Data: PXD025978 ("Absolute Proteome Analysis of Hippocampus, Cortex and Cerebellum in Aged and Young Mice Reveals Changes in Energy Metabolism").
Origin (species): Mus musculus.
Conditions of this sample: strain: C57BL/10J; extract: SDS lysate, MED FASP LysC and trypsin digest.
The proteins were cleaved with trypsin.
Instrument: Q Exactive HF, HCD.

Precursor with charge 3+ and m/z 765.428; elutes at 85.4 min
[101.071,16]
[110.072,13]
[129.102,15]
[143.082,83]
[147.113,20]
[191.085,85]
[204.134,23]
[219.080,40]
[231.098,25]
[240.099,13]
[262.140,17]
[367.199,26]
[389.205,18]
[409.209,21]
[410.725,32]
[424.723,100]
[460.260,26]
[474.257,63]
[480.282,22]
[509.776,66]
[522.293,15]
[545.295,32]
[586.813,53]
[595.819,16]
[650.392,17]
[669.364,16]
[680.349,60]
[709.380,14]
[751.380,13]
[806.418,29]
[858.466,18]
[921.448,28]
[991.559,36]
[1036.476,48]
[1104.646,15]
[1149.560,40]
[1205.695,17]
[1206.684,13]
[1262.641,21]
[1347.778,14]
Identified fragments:
y1 +K	147.113
y2 +G	204.134
y3 +Y	367.199
y4 +L	480.282
y6 +AV	650.392
y9 +NNL	991.559
y10 +L	1104.646
y11 +T	1205.695
y13 +AA	1347.778
b6	680.349
b7++ +P	389.205
b8++ +A	424.723
b9++ +V	474.257
b10++ +A	509.776
b11++ +A	545.295
b12++ +T	595.819
b14++ +LN	709.380
b17++ +NLA	858.466
y1-H2O	129.102
b12-H2O++	586.813
int(AA)	143.082
H immonium	110.072
Candidate: TLGRDHPAVAATLNNLAVLYGK (confidence 0.99)
Modifications: none
Elemental formula: C102H168N30O30
Share of listed intensity explained: 60%
Cleavages seen: 15 of 21
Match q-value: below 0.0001
Precursor neutral mass: 2293.262 Da
Stretches of unproven order: T1-H6, N15-L16